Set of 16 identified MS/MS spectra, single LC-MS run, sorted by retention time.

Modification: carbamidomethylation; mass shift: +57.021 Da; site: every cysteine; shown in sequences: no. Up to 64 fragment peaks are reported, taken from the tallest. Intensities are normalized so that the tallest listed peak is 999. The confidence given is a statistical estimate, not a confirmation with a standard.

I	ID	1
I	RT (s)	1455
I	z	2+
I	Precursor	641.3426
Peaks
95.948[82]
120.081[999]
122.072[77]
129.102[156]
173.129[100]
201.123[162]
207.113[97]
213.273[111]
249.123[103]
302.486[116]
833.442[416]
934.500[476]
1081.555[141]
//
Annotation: 120.08 [immonium F]; 934.50 [y9]; 833.44 [y8]; 201.12 [b2]; 129.10 [y1-H2O]; 1081.56 [y10]; 249.12 [FT internal]; 173.13 [a2]
Putative peptide: LSFTGSTEVGRK
Assignment confidence: fairly high
Modified residues: none
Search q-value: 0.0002

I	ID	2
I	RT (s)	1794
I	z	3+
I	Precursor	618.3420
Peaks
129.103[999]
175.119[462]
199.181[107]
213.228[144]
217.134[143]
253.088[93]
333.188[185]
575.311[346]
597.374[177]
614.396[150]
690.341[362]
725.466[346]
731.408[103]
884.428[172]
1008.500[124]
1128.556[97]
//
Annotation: 175.12 [y1]; 690.34 [y6]; 725.47 [b6]; 575.31 [y5]; 333.19 [y3]; 597.37 [b5]; 884.43 [y8]; 1128.56 [y10]
Putative peptide: RVVIEKPFGHDLESAR
Assignment confidence: fairly high
Modified residues: none
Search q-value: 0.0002

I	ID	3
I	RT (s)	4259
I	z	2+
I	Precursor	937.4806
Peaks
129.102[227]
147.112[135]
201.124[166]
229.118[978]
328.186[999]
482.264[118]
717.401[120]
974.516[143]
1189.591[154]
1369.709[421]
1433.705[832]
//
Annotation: 328.19 [b3]; 229.12 [b2]; 1433.71 [y14]; 129.10 [y1-H2O]; 201.12 [a2]; 1189.59 [y12]; 974.52 [y10]; 147.11 [y1]; 717.40 [y7]
Putative peptide: DLVLPM[Oxidation]NTGAEAVETGIK
Assignment confidence: fairly high
Modified residues: oxidation on M6
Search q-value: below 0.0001

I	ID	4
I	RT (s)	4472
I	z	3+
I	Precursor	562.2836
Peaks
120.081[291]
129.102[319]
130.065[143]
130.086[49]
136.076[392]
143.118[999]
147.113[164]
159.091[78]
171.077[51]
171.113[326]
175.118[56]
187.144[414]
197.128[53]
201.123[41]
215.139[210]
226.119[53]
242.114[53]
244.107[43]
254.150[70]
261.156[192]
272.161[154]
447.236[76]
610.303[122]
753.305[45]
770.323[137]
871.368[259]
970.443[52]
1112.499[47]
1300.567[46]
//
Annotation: 143.12 [a2]; 187.14 [IT-CO internal]; 136.08 [immonium Y]; 171.11 [b2]; 129.10 [y1-H2O]; 871.37 [y6]; 215.14 [IT internal]; 261.16 [y2]; 147.11 [y1]; 272.16 [b3]; 770.32 [y5]; 610.30 [y4]; 159.09 [immonium W]; 447.24 [y3]; 254.15 [b3-H2O]; 197.13 [IT-H2O internal]; 970.44 [y7]; 130.09 [y1-NH3]; 1112.50 [y9]; 753.31 [y5-NH3]; 201.12 [VT internal]
Putative peptide: GITITSAAVTCYWNK
Assignment confidence: high
Modified residues: only the fixed ones
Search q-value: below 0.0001

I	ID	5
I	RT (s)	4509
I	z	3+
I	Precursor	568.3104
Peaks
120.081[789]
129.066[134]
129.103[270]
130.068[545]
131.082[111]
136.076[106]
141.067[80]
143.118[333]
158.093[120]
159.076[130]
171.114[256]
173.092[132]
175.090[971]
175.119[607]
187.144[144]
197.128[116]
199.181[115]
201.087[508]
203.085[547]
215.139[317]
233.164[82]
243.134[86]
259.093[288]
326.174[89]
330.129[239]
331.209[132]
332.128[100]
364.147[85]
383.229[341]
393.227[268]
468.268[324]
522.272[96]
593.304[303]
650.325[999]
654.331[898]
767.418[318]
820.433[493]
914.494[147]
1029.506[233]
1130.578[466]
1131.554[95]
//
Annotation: 650.33 [y6]; 120.08 [immonium F]; 175.12 [y1]; 820.43 [y8]; 383.23 [b4]; 593.30 [y5]; 393.23 [y3]; 171.11 [a2]; 158.09 [y1-NH3]; 522.27 [y4]
Putative peptide: PTALITGASAGLGAEFAR
Assignment confidence: fairly high
Modified residues: none
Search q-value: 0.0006

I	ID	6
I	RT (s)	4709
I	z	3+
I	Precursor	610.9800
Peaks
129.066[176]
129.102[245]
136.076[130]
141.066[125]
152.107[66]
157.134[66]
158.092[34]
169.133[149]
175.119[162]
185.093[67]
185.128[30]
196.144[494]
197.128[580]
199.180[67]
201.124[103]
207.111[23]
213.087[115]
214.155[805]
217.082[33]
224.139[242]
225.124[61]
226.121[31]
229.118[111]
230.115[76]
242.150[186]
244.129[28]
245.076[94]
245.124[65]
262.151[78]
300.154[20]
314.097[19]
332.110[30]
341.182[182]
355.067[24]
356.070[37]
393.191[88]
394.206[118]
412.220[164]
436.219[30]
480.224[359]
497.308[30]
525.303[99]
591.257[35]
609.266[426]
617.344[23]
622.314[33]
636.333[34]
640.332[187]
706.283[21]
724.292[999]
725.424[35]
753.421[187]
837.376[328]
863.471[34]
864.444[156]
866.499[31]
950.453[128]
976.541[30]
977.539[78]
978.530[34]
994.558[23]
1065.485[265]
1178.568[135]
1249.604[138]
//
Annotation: 724.29 [y6]; 214.16 [a2]; 609.27 [y5]; 480.22 [y4]; 837.38 [y7]; 1065.49 [y9]; 224.14 [b2-H2O]; 640.33 [PDKAID internal]; 242.15 [b2]; 341.18 [PDK internal]; 412.22 [PDKA internal]; 175.12 [y1]; 864.44 [b8-NH3]; 1249.60 [y11]; 1178.57 [y10]; 950.45 [y8]; 213.09 [PD internal]; 229.12 [ID internal]; 201.12 [ID-CO internal]; 525.30 [PDKAI internal]; 245.08 [DE internal]; 393.19 [y3]; 262.15 [y2]; 977.54 [b9-NH3]; 185.09 [PD-CO internal]; 157.13 [AI-CO internal]; 245.12 [y2-NH3]; 225.12 [b2-NH3]; 591.26 [y5-H2O]; 158.09 [y1-NH3]; 636.33 [b6-NH3]; 217.08 [ES internal]; 976.54 [b9-H2O]; 332.11 [DES internal]; 185.13 [AI internal]; 436.22 [b4-H2O]; 244.13 [DK internal]; 994.56 [b9]; 706.28 [y6-H2O]; 300.15 [AID internal]; 314.10 [DES-H2O internal]
Putative peptide: QLPDKAIDLIDESMSR
Assignment confidence: high
Modified residues: none
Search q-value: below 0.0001

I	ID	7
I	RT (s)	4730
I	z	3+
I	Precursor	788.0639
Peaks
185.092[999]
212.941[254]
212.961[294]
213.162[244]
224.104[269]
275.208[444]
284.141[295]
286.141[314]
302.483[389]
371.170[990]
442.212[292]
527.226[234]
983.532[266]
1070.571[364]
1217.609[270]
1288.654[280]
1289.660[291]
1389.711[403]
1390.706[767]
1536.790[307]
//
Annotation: 185.09 [b2]; 371.17 [b3]; 275.21 [y2]; 1389.71 [y13]; 1070.57 [y10]; 286.14 [GDL internal]; 1536.79 [y14]; 284.14 [PW internal]; 442.21 [b4]; 1289.66 [y12 iso1]; 1288.65 [y12]; 1217.61 [y11]; 983.53 [y9]; 213.16 [LV internal]; 527.23 [PWAGD internal]
Putative peptide: SPWAGDLVFTAFSGSHQDAIKK
Assignment confidence: fairly high
Modified residues: none
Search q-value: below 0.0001

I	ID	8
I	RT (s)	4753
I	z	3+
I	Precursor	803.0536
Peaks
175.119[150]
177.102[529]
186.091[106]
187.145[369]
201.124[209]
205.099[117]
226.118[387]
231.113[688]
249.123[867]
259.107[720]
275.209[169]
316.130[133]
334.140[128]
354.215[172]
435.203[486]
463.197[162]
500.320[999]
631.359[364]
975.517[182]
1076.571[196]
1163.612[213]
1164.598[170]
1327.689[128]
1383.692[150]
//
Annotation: 500.32 [y4]; 249.12 [a2]; 259.11 [b2-H2O]; 177.10 [FG-CO internal]; 226.12 [PQ internal]; 631.36 [y5]; 1163.61 [y11]; 201.12 [VT internal]; 1076.57 [y10]; 975.52 [y9]; 354.22 [PQK internal]; 275.21 [y2]; 463.20 [b4-H2O]; 1383.69 [y13]; 316.13 [b3-H2O]; 334.14 [b3]; 205.10 [FG internal]
Putative peptide: EFGFVTLDDGYSTGSSIMPQKK
Assignment confidence: fairly high
Modified residues: none
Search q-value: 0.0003

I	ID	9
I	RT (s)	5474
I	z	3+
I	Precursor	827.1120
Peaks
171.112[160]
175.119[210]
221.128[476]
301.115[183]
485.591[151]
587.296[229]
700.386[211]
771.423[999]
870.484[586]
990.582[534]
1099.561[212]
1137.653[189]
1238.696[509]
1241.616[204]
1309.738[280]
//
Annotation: 771.42 [b7]; 870.48 [b8]; 990.58 [y9]; 1238.70 [y11]; 1309.74 [y12]; 587.30 [b5]; 1099.56 [b10]; 700.39 [b6]; 1241.62 [b12]; 1137.65 [y10]; 301.12 [NDA internal]; 171.11 [AV internal]
Putative peptide: RMLADLAVNDAATFTTLVETAKK
Assignment confidence: fairly high
Modified residues: none
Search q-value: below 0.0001

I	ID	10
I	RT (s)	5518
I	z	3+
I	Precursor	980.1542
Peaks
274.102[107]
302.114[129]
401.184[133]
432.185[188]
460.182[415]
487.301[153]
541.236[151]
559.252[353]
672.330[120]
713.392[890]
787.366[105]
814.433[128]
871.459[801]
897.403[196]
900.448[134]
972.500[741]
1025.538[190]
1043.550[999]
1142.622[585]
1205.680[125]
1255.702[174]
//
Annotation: 1043.55 [y10]; 713.39 [y6]; 871.46 [y8]; 972.50 [y9]; 1142.62 [y11]; 460.18 [b4]; 559.25 [b5]; 1025.54 [y10-H2O]; 432.19 [a4]; 1255.70 [y12]; 487.30 [y4]; 541.24 [b5-H2O]; 900.45 [b8]; 401.18 [DWV internal]; 302.11 [DW internal]; 814.43 [y7]; 672.33 [b6]; 274.10 [b3]; 787.37 [b7]
Putative peptide: SADWVIDLGPEGGSGGGQIVATGTPEQIAR
Assignment confidence: fairly high
Modified residues: none
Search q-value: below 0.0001

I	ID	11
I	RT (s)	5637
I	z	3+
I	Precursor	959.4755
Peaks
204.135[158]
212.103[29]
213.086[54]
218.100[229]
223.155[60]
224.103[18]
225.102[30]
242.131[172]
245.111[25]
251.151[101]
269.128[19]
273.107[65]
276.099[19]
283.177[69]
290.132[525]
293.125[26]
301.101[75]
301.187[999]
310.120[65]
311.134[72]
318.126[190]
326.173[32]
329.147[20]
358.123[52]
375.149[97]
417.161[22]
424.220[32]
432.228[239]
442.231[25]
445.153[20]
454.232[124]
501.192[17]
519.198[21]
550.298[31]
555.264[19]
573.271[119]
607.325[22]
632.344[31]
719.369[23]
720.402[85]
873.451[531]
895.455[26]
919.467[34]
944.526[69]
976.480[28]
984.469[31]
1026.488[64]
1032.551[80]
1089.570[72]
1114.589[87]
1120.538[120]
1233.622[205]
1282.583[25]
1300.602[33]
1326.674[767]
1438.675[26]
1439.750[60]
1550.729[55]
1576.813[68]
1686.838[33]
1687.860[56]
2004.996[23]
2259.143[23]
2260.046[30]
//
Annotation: 301.19 [y3]; 1326.67 [y13]; 873.45 [y9]; 290.13 [a2]; 432.23 [y4]; 318.13 [b2]; 204.14 [y2]; 454.23 [PDLQ internal]; 573.27 [PGSSIM internal]; 251.15 [LH internal]; 375.15 [b3]; 1114.59 [y11]; 283.18 [y3-H2O]; 1576.81 [y15]; 1439.75 [y14]; 223.16 [LH-CO internal]; 1550.73 [b15]; 213.09 [PD internal]; 1300.60 [b13]; 326.17 [IPD internal]; 632.34 [y6]; 212.10 [PN internal]; 442.23 [PGSSI internal]; 1282.58 [b13-H2O]; 719.37 [y7]; 519.20 [b5]; 329.15 [PGSS internal]; 276.10 [MGS internal]; 501.19 [b5-H2O]
Putative peptide: WMGSGPNTGLGELHIPDLQPGSSIMPGK
Assignment confidence: fairly high
Modified residues: none
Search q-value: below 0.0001

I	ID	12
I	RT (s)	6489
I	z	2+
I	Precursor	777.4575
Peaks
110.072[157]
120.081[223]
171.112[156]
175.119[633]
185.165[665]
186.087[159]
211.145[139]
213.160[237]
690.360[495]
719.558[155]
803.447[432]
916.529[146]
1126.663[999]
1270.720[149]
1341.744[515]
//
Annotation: 1126.66 [y10]; 185.17 [a2]; 175.12 [y1]; 1341.74 [y13]; 690.36 [y6]; 803.45 [y7]; 213.16 [b2]; 171.11 [VA internal]; 1270.72 [y12]; 916.53 [y8]; 211.15 [PL internal]
Putative peptide: LVAGSPLLLGVMLDR
Assignment confidence: high
Modified residues: none
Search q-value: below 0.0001

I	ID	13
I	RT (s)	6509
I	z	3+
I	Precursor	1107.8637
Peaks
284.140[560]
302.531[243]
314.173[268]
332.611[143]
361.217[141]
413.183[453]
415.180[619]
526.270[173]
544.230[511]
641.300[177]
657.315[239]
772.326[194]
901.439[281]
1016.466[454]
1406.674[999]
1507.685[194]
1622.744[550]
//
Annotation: 1406.67 [y12]; 415.18 [b3]; 284.14 [PW internal]; 1622.74 [y14]; 544.23 [b4]; 1016.47 [y8]; 413.18 [PWE internal]; 901.44 [y7]; 657.32 [b5]; 772.33 [b6]; 526.27 [PWEL internal]; 361.22 [y3]
Putative peptide: MPWELDGQTVALNMIDTPGHVDFTYEVSR
Assignment confidence: fairly high
Modified residues: none
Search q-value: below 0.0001

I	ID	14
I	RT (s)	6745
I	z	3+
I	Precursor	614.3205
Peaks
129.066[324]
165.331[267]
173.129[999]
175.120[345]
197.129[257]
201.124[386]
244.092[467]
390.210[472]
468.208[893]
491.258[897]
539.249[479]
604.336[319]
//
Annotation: 491.26 [y5]; 468.21 [b4]; 539.25 [b5]; 390.21 [y4]; 244.09 [DQ internal]; 175.12 [y1]; 129.07 [GA internal]; 604.34 [y6]; 197.13 [a2]
Putative peptide: [Gln->pyro-Glu]-QIDQAVEQGATLLTGGTR
Assignment confidence: fairly high
Modified residues: cyclisation to pyroglutamate on the N-terminus
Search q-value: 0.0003

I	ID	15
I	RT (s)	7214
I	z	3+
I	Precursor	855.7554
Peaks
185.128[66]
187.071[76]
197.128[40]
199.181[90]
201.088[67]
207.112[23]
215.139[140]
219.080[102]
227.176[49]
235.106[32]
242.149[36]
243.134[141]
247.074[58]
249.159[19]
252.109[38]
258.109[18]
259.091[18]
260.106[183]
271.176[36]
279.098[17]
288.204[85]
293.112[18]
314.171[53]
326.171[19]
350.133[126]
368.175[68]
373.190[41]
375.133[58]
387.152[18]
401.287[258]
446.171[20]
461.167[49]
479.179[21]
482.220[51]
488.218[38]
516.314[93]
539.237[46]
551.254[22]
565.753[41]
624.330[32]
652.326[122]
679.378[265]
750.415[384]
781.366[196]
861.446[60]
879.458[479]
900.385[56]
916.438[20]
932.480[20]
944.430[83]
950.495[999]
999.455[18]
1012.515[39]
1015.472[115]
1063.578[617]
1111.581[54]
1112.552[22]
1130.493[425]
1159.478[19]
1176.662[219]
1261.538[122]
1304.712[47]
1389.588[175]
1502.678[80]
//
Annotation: 950.50 [y8]; 1063.58 [y9]; 879.46 [y7]; 1130.49 [b10]; 750.42 [y6]; 679.38 [y5]; 401.29 [y3]; 1176.66 [y10]; 781.37 [b7]; 260.11 [MQ internal]; 1389.59 [b12]; 243.13 [IE internal]; 215.14 [IE-CO internal]; 350.13 [YAD internal]; 652.33 [b6]; 1261.54 [b11]; 1015.47 [b9]; 219.08 [DM-CO internal]; 516.31 [y4]; 199.18 [LI-CO internal]; 288.20 [y2]; 944.43 [b8]; 1502.68 [b13]; 187.07 [AD internal]; 368.18 [b3]; 201.09 [AE internal]; 185.13 [IA internal]; 861.45 [y7-H2O]; 375.13 [DMQ internal]; 247.07 [DM internal]; 314.17 [IAE internal]; 482.22 [b4]; 227.18 [LI internal]; 1304.71 [y11]; 539.24 [b5]; 565.75 [b10^2]; 373.19 [MQL internal]; 252.11 [HN internal]; 488.22 [DMQL internal]; 271.18 [y2-NH3]; 242.15 [QL internal]; 624.33 [a6]; 235.11 [YA internal]; 207.11 [YA-CO internal]; 479.18 [EYAD internal]; 932.48 [y8-H2O]; 916.44 [a8]; 446.17 [ADMQ internal]; 293.11 [EY internal]; 279.10 [YD internal]
Putative peptide: MVHNGIEYADMQLIAEAYDLIR
Assignment confidence: high
Modified residues: none
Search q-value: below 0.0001

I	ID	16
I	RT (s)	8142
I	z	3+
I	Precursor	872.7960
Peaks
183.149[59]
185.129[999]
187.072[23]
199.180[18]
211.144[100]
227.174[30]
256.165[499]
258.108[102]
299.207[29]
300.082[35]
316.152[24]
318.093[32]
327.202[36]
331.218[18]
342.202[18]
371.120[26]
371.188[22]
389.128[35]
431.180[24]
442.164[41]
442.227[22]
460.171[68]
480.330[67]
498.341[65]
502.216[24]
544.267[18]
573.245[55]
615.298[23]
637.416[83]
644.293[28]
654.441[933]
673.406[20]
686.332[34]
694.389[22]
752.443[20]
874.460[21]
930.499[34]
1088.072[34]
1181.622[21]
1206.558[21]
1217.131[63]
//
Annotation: 185.13 [b2]; 654.44 [y5]; 256.17 [b3]; 258.11 [AAD internal]; 211.14 [PL internal]; 637.42 [y5-NH3]; 480.33 [PLIR internal]; 183.15 [PL-CO internal]; 327.20 [b4]; 389.13 [ADSD internal]; 300.08 [DSD-H2O internal]; 1088.07 [y19^2]; 930.50 [y16^2]; 318.09 [DSD internal]; 227.17 [IL internal]; 299.21 [a4]; 644.29 [b7]; 316.15 [SDI internal]; 187.07 [AD internal]; 694.39 [y12^2]; 442.23 [b5]; 752.44 [y6-NH3]; 342.20 [DIL internal]; 331.22 [y2]; 199.18 [IL-CO internal]
Putative peptide: ALAADSDILLMDEAFSALDPLIRR
Assignment confidence: fairly high
Modified residues: none
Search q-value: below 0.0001

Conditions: Organism(s): Microbacterium sp. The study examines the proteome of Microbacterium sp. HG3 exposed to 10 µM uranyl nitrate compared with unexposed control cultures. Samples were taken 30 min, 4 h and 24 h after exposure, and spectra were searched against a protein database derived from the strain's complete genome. Experimental condition: strain: HG3. The peptides come from proteins digested with trypsin. Recorded on Q Exactive HF.